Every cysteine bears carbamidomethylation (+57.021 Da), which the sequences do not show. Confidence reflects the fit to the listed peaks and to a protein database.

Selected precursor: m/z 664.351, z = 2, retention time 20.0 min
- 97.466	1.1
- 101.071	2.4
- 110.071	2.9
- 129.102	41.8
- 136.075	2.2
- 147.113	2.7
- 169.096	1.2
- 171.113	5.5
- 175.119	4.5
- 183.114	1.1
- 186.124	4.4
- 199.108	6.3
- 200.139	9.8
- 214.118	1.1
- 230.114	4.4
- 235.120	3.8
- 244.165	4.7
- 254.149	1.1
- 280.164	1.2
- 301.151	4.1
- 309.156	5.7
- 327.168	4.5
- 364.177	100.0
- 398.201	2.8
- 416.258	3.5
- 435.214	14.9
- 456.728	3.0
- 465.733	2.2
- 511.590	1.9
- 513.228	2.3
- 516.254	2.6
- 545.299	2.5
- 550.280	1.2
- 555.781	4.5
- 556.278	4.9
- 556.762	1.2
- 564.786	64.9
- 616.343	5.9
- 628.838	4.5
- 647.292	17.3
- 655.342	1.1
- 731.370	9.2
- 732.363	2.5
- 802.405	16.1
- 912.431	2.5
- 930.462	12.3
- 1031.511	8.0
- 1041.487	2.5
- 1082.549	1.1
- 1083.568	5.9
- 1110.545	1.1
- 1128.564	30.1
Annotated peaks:
175.119	y(1)
416.258	y(4)
545.299	y(5)
616.343	y(6)
731.370	y(7)
802.405	y(8)
930.462	y(9)
465.733	y(9)^2
1031.511	y(10)
516.254	y(10)^2
1128.564	y(11)
564.786	y(11)^2
628.838	y(12)^2
200.139	b(2)
912.431	b(9)
456.728	b(9)^2
1110.545	y(11)-18
555.781	y(11)-18^2
556.278	y(11)-17^2
183.114	b(2)-17
280.164	b(3)-17
655.342	precursor-18^2
171.113	int(AV)
199.108	int(PT)
230.114	int(TQ)
301.151	int(TQA)
309.156	int(PTQ-18)
327.168	int(PTQ)
398.201	int(PTQA)
513.228	int(PTQAD)
101.071	imm(Q)
Proposed peptide: AKPTQADAEAAVR 0.99
Mods: none
Chemical formula: C55H94N18O20
Calculated monoisotopic mass: 1326.6892 Da
Matched intensity: 52%
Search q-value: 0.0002
Precursor neutral mass: 1326.687 Da

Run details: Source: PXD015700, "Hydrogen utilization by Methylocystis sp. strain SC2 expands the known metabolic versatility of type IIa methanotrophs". Material from Methylocystis hydrogenophila was analysed. Sample details: strain: SC2; material: cells. The protease here was trypsin. Mass spectrometer used: Q Exactive.